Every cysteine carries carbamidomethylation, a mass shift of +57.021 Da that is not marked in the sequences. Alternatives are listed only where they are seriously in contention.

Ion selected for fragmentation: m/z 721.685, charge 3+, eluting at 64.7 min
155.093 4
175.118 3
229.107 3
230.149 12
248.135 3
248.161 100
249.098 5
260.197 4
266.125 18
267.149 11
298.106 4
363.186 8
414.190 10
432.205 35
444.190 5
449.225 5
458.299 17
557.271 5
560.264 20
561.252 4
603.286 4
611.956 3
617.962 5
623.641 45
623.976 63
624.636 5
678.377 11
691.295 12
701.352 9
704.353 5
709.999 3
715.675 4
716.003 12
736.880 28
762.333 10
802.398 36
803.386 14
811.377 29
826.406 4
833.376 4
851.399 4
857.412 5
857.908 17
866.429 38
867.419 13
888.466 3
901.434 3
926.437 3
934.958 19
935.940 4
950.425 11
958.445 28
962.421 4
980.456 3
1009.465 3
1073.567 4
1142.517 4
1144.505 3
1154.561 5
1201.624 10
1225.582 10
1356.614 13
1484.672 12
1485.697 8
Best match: FFHQMAAEQGQAGRAAVDTK
Assignment confidence: secure
Other candidates: none found
Modified residues: none | Chemical formula: C93H143N29O29S | Protein's organism: Mus musculus | Measured neutral mass: 2162.033 Da
Assignments: y2-H2O = 230.15, y2 = 248.16, int HQ = 266.13, y5(2+) = 267.15, y3 = 363.19, b3-H2O = 414.19, b3 = 432.21, b4 = 560.26, y18(3+) = 623.64, y18(3+) iso1 = 623.98, b5 = 691.30, y14(2+) = 701.35, precursor-H2O(3+) = 715.68, precursor-NH3(3+) = 716.00, y15(2+) = 736.88, b6 = 762.33, y16(2+) = 802.40, b7 = 833.38, b16(2+) = 851.40, y17-H2O(2+) = 857.41, y17-NH3(2+) = 857.91, y17(2+) = 866.43, y18-NH3(2+) = 926.44, y18(2+) = 934.96, b18(2+) = 958.45, b8 = 962.42, y11 = 1073.57, y12 = 1201.62

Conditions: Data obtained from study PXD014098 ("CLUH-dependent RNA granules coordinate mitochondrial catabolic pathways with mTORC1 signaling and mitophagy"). Organism(s): Mus musculus. Sample details: material: primary hepatocytes; genotype: liver-specific Cluh knockout. Enzymatic digestion was performed using trypsin. Spectra were acquired by HCD fragmentation; the instrument was Q Exactive.